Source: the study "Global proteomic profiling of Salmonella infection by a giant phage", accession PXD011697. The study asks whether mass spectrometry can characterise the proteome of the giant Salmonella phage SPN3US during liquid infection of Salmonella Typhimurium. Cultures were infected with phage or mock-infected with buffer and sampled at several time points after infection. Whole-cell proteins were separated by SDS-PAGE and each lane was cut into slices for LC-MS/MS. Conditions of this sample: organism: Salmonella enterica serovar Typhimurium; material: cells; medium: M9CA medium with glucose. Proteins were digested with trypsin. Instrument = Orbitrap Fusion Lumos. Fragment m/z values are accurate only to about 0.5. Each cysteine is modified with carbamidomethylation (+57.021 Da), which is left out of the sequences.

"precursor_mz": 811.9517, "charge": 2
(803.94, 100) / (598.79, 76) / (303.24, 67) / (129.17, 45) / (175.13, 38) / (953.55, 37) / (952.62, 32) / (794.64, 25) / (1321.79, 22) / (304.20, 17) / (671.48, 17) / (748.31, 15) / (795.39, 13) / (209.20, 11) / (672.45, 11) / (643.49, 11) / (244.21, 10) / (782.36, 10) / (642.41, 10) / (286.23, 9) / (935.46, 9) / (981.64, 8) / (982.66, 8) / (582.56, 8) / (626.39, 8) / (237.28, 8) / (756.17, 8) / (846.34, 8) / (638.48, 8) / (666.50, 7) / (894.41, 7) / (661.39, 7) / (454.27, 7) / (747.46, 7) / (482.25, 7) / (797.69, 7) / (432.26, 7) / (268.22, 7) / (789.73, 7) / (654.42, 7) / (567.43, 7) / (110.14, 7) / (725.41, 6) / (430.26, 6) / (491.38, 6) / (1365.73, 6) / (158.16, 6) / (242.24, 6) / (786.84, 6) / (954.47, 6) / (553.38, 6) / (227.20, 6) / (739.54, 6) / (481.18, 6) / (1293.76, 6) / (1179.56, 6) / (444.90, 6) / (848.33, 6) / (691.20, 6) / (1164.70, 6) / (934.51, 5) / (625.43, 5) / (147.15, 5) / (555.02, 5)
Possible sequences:
1) LKGESRPVNPLEQR	95%
Modified residues: none
Chemical formula: C69H119N23O22
Theoretical neutral mass: 1621.8900 Da
Share of listed intensity explained: 36%
Bond coverage: 8 of 13
Measured neutral mass: 1621.889 Da
Peak assignments: y1-17 (158.16); y1 (175.13); b2 (242.24); y2-17 (286.23); y2 (303.24); y3 (432.26); b9^2 (491.38); y9^2 (555.02); y10^2 (598.79); y5-17 (625.43); y5 (642.41); a6 (643.49); b6-17 (654.42); b6 (671.48); y8-18 (934.51); y8 (952.62); b9 (981.64)